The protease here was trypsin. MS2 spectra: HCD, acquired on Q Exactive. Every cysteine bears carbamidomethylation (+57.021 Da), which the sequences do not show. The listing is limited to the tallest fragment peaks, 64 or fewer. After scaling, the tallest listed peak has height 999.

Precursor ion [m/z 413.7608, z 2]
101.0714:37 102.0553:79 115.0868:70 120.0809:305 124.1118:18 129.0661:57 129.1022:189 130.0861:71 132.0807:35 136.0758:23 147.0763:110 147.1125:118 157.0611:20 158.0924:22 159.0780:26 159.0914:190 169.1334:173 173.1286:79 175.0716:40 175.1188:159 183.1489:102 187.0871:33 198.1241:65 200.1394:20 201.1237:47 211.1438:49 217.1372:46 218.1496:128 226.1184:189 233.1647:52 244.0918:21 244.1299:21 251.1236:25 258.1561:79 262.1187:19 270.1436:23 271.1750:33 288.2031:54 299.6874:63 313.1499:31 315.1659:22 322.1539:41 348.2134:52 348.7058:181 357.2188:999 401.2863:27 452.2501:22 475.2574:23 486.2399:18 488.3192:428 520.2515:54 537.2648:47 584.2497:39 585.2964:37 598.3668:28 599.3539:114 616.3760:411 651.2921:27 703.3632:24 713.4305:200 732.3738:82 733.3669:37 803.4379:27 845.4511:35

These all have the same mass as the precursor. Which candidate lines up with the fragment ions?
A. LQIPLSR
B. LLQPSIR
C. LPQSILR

Answer: C

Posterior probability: 99%
Fragment ions:
  175.1188 y1+ +R
  288.2031 y2+ +L
  401.2863 y3+ +I
  488.3192 y4+ +S
  616.3760 y5+ +Q
  713.4305 y6+ +P
  357.2188 y6++
  211.1438 b2+ +LP
  158.0924 y1-NH3+
  271.1750 y2-NH3+
  598.3668 y5-H2O+
  599.3539 y5-NH3+
  299.6874 y5-H2O++
  348.2134 y6-H2O++
  348.7058 y6-NH3++
  183.1489 a2+
  173.1286 SI-CO internal
  198.1241 PQ-CO internal
  201.1237 SI internal
  226.1184 PQ internal
  313.1499 PQS internal
  101.0714 imm(Q)